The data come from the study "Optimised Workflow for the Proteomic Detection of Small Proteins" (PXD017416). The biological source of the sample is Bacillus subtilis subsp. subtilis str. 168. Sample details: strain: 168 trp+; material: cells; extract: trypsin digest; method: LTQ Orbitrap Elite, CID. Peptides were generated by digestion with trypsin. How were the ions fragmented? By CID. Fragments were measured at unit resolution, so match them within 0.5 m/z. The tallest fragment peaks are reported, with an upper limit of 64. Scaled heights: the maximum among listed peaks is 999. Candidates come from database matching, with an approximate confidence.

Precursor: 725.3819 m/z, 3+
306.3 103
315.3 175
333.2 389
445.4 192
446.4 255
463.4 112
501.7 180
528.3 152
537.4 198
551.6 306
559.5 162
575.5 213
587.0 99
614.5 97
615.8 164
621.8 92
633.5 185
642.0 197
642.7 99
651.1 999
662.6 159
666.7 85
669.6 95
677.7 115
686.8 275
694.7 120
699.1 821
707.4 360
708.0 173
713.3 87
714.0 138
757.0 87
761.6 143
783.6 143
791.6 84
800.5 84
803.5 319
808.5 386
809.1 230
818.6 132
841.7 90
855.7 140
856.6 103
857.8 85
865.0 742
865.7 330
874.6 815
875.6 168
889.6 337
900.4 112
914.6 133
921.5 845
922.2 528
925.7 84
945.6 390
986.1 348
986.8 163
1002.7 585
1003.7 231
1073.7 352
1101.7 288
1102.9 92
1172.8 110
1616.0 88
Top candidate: [+57.0215]-LYEGIGQAIVQAADEILEGK [tentative, 50%]; LYE[+57.0215]GIGQAIVQAADEILEGK [speculative, 5%]
Localization is not certain.
Precursor neutral mass: 2173.124 Da
Fragment assignments for the first candidate: 306.3 = a2; 315.3 = y3-H2O; 333.2 = y3; 445.4 = b3-H2O or b8²⁺; 446.4 = y4; 463.4 = b3; 537.4 = y10²⁺; 551.6 = b10²⁺; 559.5 = y5; 587.0 = y11²⁺; 615.8 = b11²⁺; 633.5 = b5; 642.0 = b12-H2O²⁺; 651.1 = b12²⁺; 677.7 = b13-H2O²⁺; 686.8 = b13²⁺; 800.5 = b7-H2O; 803.5 = y7; 808.5 = b15²⁺; 818.6 = b7; 865.0 = b16²⁺; 874.6 = y8; 875.6 = y8 iso1; 889.6 = b8; 945.6 = y9; 986.1 = b18²⁺; 1002.7 = y19²⁺ or b9; 1073.7 = y10; 1101.7 = b10; 1172.8 = y11; 1616.0 = b15